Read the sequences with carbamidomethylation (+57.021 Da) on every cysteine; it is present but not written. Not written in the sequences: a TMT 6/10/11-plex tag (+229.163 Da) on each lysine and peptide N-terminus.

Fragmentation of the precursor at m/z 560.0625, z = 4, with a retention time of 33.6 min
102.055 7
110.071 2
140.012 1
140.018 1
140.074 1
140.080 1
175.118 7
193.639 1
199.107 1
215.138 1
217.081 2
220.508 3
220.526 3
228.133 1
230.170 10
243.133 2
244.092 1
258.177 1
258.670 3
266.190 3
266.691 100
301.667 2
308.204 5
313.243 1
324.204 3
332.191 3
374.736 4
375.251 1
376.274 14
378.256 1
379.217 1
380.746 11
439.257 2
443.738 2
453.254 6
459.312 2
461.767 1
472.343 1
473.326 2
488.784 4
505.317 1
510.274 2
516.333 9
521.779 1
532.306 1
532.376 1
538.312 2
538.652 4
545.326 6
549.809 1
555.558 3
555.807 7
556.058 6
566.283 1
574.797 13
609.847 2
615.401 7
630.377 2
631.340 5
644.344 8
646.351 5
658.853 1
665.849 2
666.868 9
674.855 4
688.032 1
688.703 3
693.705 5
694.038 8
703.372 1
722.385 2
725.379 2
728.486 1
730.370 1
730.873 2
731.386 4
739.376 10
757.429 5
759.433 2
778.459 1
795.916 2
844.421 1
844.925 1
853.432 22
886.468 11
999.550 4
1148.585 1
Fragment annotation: 175.118 -> y1+ +R, 532.376 -> y2+ +K, 266.691 -> y2++, 324.204 -> y3++ +D, 380.746 -> y4++ +L, 488.784 -> y6++ +SE, 545.326 -> y7++ +L, 609.847 -> y8++ +E, 666.868 -> y9++ +N, 731.386 -> y10++ +E, 193.639 -> b1++ +R, 332.191 -> b3++ +YN, 453.254 -> b5++ +IE, 510.274 -> b6++ +N, 1148.585 -> b7+ +E, 574.797 -> b7++, 631.340 -> b8++ +L, 674.855 -> b9++ +S, 739.376 -> b10++ +E, 795.916 -> b11++ +L, 853.432 -> b12++ +D, 258.177 -> y2-NH3++, 630.377 -> y3-NH3+, 722.385 -> y10-H2O++, 532.306 -> b2-NH3+, 646.351 -> b3-NH3+, 759.433 -> b4-NH3+, 566.283 -> b7-NH3++, 665.849 -> b9-H2O++, 730.370 -> b10-H2O++, 844.421 -> b12-H2O++, 844.925 -> b12-NH3++, 555.558 -> prec-H2O++++, 555.807 -> prec-NH3++++, 215.138 -> int. IE-CO, 217.081 -> int. SE, 228.133 -> int. NI, 243.133 -> int. IE, 244.092 -> int. EN, 102.055 -> E immonium, 230.170 -> intact tag, 556.058 -> prec-NH3++++ iso1, 730.873 -> b10-H2O++ iso1
Candidate peptides:
1. RYNIENELSELDKR [firm]
Modifications: only the fixed ones | Elemental formula: C91[13C]8H163N25[15N]2O31 | Theoretical neutral mass: 2236.2217 Da | Precursor error: -0.4 ppm | Backbone bonds with an ion: 12 of 13 | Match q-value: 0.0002 | Protein: ATP synthase subunit b (atpF, A0A6P1ZK30) | Protein positions: 73-86 | Species: Oceanidesulfovibrio marinus

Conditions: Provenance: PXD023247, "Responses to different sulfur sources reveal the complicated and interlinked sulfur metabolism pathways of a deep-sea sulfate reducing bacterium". The material is from Oceanidesulfovibrio marinus. Recorded for this sample: run type: fraction series; strain: CS1; material: cells. Digestion was done with trypsin. Setup: Q Exactive Plus, HCD.